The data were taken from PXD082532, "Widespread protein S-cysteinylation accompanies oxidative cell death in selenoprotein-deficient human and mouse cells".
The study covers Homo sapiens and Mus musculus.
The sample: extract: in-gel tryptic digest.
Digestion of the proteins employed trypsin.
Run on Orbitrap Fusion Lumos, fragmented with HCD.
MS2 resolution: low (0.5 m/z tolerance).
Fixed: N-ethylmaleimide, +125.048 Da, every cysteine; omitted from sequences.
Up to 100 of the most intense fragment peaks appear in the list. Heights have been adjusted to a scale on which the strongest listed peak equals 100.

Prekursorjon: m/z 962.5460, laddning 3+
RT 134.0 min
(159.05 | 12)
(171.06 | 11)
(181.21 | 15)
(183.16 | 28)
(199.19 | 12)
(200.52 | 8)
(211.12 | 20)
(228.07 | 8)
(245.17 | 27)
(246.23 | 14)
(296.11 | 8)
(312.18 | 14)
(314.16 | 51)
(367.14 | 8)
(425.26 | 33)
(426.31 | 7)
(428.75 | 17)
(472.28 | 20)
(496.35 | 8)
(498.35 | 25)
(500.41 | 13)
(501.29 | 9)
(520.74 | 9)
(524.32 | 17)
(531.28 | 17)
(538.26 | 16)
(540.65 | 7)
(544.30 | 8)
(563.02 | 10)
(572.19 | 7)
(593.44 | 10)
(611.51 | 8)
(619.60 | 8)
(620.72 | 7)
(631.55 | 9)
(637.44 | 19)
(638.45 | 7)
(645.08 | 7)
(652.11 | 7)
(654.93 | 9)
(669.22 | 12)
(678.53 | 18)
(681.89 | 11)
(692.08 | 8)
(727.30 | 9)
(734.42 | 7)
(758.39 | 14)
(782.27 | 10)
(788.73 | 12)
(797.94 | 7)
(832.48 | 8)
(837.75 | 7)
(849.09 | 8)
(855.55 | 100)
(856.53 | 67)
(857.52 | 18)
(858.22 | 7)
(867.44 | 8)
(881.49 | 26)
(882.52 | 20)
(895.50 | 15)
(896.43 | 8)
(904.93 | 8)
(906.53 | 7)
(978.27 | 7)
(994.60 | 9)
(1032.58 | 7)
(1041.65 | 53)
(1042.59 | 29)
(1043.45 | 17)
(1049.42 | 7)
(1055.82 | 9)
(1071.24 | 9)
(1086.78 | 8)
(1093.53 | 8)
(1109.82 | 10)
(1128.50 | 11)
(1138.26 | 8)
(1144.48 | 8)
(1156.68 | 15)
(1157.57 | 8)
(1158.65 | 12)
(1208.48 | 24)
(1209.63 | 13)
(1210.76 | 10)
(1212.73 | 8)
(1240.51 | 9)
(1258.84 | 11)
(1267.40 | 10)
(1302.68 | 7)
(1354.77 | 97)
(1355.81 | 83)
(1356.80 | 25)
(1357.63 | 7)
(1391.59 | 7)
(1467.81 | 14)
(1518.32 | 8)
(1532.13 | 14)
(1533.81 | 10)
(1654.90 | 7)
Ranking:
* VPTLLLPM[+15.9949]PTEPLLPTDWPFLPLIR, 98%
Formula: C140H221N29O34S; Monoisotopic mass: 2884.6176 Da; Precursor mass error: -0.5 ppm; Share of listed intensity explained: 40%; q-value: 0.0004; From protein: RNA polymerase II-associated protein 1 (RPAP1, Q9BWH6); Location: 1084-1108; Species: Homo sapiens; Residues whose order the peaks leave open: V1-L5, P7-M8, P9-L13, P15-T16, P22-R25
Labelled peaks:
855.55 → y(7)
1354.77 → y(11)
1355.81 → y(11) M+1
856.53 → y(7) M+1
1041.65 → y(8)
1042.59 → y(8) M+1
881.49 → b(8)
498.35 → y(4)
637.44 → b(6)
524.32 → b(5)
1156.68 → y(9)
1467.81 → y(12)
758.39 → y(6)
159.05 → imm. W
593.44 → y(5)-18
1055.82 → b(19)-18(2+)
1157.57 → y(9) M+1
496.35 → a(5)
611.51 → y(5)
1138.26 → b(20)(2+)
638.45 → b(6) M+1